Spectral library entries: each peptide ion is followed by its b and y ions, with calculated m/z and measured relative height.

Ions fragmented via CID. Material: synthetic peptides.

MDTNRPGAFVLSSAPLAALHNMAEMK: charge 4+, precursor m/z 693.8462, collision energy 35
247.075 / 2 = b2
278.153 / 1 = y2
422.193 / 2 = b8++
442.562 / 1 = y12+++
487.233 / 4 = y8++
495.727 / 11 = b9++
522.752 / 1 = y9++
545.261 / 38 = b10++
558.270 / 1 = y10++
561.957 / 5 = y16+++
594.980 / 3 = y17+++
601.803 / 36 = b11++
614.812 / 1 = y11++
618.266 / 3 = b5
644.002 / 3 = y18+++
645.319 / 17 = b12++
663.339 / 37 = y12++
667.681 / 2 = y19+++
684.023 / 1 = b20+++
698.857 / 1 = y13++
715.319 / 8 = b6
719.039 / 2 = y21+++
723.316 / 1 = y6
724.354 / 5 = b14++
742.373 / 39 = y14++
771.073 / 2 = y22+++
785.889 / 97 = y15++
809.087 / 4 = y23+++
842.431 / 100 = y16++
843.378 / 35 = b8
860.375 / 3 = y7
876.091 / 10 = b25+++
881.112 / 20 = y25+++
891.966 / 12 = y17++
965.500 / 2 = y18++
973.459 / 2 = y8
990.446 / 6 = b9
1089.515 / 7 = b10

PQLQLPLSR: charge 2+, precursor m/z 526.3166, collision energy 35
226.119 / 43 = b2
262.151 / 2 = y2
339.203 / 22 = b3
375.235 / 1 = y3
467.261 / 15 = b4
472.288 / 56 = y4
477.790 / 4 = y8++
580.345 / 18 = b5
585.372 / 32 = y5
713.430 / 36 = y6
790.482 / 2 = b7
826.515 / 100 = y7
877.514 / 1 = b8
954.573 / 4 = y8

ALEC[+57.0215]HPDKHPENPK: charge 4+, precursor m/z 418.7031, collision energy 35
185.128 / 5 = b2
292.656 / 3 = y5++
354.660 / 2 = b6++
361.185 / 2 = y6++
400.204 / 1 = y10+++
425.233 / 3 = y7++
453.547 / 8 = y11+++
496.561 / 100 = y12+++
531.272 / 2 = y9++
534.256 / 20 = y13+++
584.304 / 2 = y5
599.802 / 1 = y10++

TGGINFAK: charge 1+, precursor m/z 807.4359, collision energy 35
329.182 / 9 = b4
365.218 / 37 = y3
443.225 / 15 = b5
479.261 / 100 = y4
590.293 / 57 = b6
592.345 / 14 = y5
649.367 / 44 = y6
661.330 / 60 = b7
706.388 / 11 = y7

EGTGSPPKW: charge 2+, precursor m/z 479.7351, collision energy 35
205.097 / 13 = y1
288.119 / 2 = b3
333.192 / 4 = y2
345.140 / 1 = b4
377.690 / 13 = b8++
386.703 / 5 = y7++
415.214 / 8 = y8++
430.245 / 6 = y3
432.173 / 6 = b5
527.298 / 100 = y4
614.330 / 8 = y5
671.351 / 6 = y6
754.373 / 8 = b8
772.399 / 2 = y7
829.420 / 1 = y8

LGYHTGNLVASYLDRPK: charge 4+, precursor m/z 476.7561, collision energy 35
171.113 / 2 = b2
200.637 / 3 = y3++
244.166 / 1 = y2
315.156 / 3 = b6++
350.198 / 4 = y9+++
372.177 / 2 = b7++
387.892 / 2 = y10+++
396.224 / 13 = y6++
400.267 / 9 = y3
428.719 / 9 = b8++
439.740 / 13 = y7++
471.235 / 1 = b4
513.772 / 2 = b10++
515.294 / 13 = y4
524.793 / 48 = y9++
557.288 / 3 = b11++
578.637 / 27 = y15+++
581.335 / 8 = y10++
586.637 / 3 = b16+++
597.644 / 100 = y16+++
628.378 / 11 = y5
629.304 / 4 = b6
638.820 / 6 = b12++
666.867 / 4 = y12++
717.391 / 5 = y13++
743.347 / 8 = b7
752.875 / 2 = b14++
791.441 / 3 = y6
856.431 / 10 = b8

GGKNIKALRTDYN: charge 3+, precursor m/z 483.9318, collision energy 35
243.145 / 4 = b3
296.124 / 8 = y2
299.687 / 5 = b6++
335.206 / 8 = b7++
357.188 / 8 = b4
391.748 / 2 = b8++
426.714 / 4 = y7++
470.272 / 12 = b5
512.199 / 2 = y4
520.322 / 2 = b10++
547.304 / 1 = y9++
577.836 / 45 = b11++
598.367 / 6 = b6
604.325 / 9 = y10++
659.367 / 100 = b12++
668.300 / 12 = y5
669.404 / 5 = b7
781.384 / 6 = y6
782.488 / 3 = b8
852.421 / 11 = y7

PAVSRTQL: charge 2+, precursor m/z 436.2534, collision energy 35
169.097 / 41 = b2
260.160 / 1 = y2
268.166 / 14 = b3
352.208 / 2 = y6++
355.198 / 3 = b4
361.208 / 9 = y3
370.706 / 41 = b7++
511.299 / 8 = b5
517.309 / 8 = y4
604.341 / 59 = y5
612.346 / 4 = b6
703.410 / 100 = y6
740.405 / 5 = b7
774.447 / 32 = y7

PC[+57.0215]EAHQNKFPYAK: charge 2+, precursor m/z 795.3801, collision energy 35
258.091 / 8 = b2
362.148 / 1 = b6++
381.213 / 8 = y3
387.133 / 19 = b3
458.170 / 15 = b4
478.266 / 100 = y4
498.269 / 2 = y8++
556.751 / 6 = b9++
566.799 / 14 = y9++
595.229 / 35 = b5
602.317 / 8 = y10++
605.277 / 8 = b10++
625.334 / 40 = y5
666.838 / 13 = y11++
686.809 / 32 = b11++
722.327 / 97 = b12++
723.288 / 42 = b6
746.854 / 31 = y12++
753.429 / 16 = y6
837.331 / 23 = b7
867.472 / 28 = y7
965.426 / 39 = b8
995.531 / 23 = y8
1112.494 / 41 = b9
1132.590 / 32 = y9
1203.627 / 23 = y10
1209.547 / 2 = b10
1332.670 / 11 = y11
1372.610 / 12 = b11
1443.647 / 4 = b12

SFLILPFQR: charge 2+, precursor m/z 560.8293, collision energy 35
175.119 / 1 = y1
235.108 / 14 = b2
303.178 / 4 = y2
330.695 / 3 = y5++
348.192 / 35 = b3
443.779 / 30 = y7++
450.246 / 1 = y3
461.276 / 57 = b4
547.299 / 100 = y4
574.360 / 38 = b5
660.383 / 86 = y5
773.467 / 35 = y6
886.551 / 17 = y7
946.540 / 3 = b8

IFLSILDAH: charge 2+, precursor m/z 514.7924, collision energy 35
227.114 / 6 = y2
261.160 / 41 = b2
284.658 / 2 = y5++
328.174 / 4 = y6++
342.141 / 14 = y3
374.244 / 15 = b3
384.716 / 7 = y7++
455.225 / 48 = y4
458.250 / 9 = y8++
461.276 / 9 = b4
568.309 / 14 = y5
574.360 / 11 = b5
655.341 / 46 = y6
687.444 / 7 = b6
768.425 / 100 = y7
802.471 / 8 = b7
915.493 / 7 = y8

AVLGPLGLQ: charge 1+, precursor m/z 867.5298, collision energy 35
317.182 / 1 = y3
341.218 / 1 = b4
438.271 / 15 = b5
527.319 / 27 = y5
551.355 / 31 = b6
584.340 / 68 = y6
608.377 / 22 = b7
697.424 / 69 = y7
721.461 / 100 = b8

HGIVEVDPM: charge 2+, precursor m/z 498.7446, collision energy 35
247.111 / 71 = y2
362.138 / 28 = y3
407.240 / 3 = b4
424.219 / 20 = b8++
461.206 / 2 = y4
536.283 / 4 = b5
590.249 / 3 = y5
635.351 / 30 = b6
750.378 / 100 = b7
847.431 / 2 = b8

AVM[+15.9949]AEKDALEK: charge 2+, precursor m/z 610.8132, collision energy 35
276.155 / 8 = y2
318.148 / 9 = b3
389.185 / 8 = b4
416.724 / 2 = y7++
452.243 / 4 = y8++
460.277 / 38 = y4
473.239 / 2 = b9++
518.228 / 13 = b5
525.760 / 100 = y9++
537.760 / 8 = b10++
575.304 / 28 = y5
646.323 / 2 = b6
703.398 / 23 = y6
761.350 / 32 = b7
832.387 / 23 = b8
903.478 / 34 = y8
945.471 / 13 = b9
1050.514 / 11 = y9
1074.514 / 25 = b10